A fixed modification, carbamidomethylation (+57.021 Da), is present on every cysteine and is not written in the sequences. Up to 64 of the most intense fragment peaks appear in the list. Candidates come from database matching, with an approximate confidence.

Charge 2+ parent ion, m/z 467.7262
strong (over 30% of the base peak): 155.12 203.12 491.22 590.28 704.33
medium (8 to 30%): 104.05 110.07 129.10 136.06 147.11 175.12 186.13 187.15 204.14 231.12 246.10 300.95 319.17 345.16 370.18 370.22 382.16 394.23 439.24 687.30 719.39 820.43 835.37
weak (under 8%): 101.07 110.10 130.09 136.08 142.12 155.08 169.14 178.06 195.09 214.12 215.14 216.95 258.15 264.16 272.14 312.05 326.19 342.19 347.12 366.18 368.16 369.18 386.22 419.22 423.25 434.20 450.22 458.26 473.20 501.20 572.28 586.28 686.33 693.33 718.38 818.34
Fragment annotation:
imm(M) 104.05
y1-18 129.10
y1-17 130.09
y1 147.11
y2-18 186.13
a2 203.12
y2 204.14
internal-NV 214.12
b2 231.12
internal-MN 246.10
y3 319.17
b3 345.16
y4 434.20
y5-18 473.20
y5 491.22
y6-18 572.28
y6 590.28
y7-18 686.33
y7-17 687.30
y7 704.33
y8-17 818.34
y8 835.37
Suggested sequence: VMNVGDDGK
Confidence: 0.99
Alternative assignments: none
Calculated mass: 933.4226 Da | Explained intensity: 57% | Bonds covered: 8 of 8 | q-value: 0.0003 | From protein: Putative RNA degradation protein (BTBSAS_60010, A0A1D2JZ21) | Position in protein: 60-68 | Precursor neutral mass: 933.438 Da

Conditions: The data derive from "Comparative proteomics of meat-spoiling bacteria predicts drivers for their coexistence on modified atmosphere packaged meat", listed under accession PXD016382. Experimental condition: material: bacterial cells; medium: meat simulation medium; time: exponential growth phase. The digestion used trypsin. Fragmentation was carried out by HCD, with Q Exactive HF-X as the instrument.